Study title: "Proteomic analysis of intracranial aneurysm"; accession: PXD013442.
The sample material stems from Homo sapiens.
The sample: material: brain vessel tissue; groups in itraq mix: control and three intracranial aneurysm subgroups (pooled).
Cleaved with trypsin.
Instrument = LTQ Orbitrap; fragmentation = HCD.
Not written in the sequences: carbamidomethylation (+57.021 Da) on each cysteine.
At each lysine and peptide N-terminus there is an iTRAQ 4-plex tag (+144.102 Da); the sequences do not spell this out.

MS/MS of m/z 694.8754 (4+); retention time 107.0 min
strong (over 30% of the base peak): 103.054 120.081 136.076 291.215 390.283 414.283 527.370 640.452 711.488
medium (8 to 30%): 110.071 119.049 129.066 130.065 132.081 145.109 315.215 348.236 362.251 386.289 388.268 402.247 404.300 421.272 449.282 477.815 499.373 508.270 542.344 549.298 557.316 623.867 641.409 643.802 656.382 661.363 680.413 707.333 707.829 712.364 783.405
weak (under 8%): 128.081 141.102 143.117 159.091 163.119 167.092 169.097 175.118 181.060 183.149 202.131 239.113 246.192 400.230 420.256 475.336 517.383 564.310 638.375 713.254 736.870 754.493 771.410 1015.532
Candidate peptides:
1) VKVEPLYELVTATDFAYSSTVR (very likely)
Modified residues: only the fixed ones | Chemical formula: C122[13C]6H202N28[15N]2O38 | Error: -7.7 ppm | Matched intensity: 23% | From protein: Complement component C8 beta chain (C8B, P07358) | Protein's organism: Homo sapiens | Residues whose order the peaks leave open: V1-P5, Y7-E8, V10-F15, S18-V21
Peak annotations: 120.081: F immonium, 136.076: Y immonium, 145.109: cleaved tag, 175.118: y1, 421.272: b5^2, 477.815: b6^2, 549.298: y5, 623.867: b8^2, 680.413: b9^2, 712.364: y6, 783.405: y7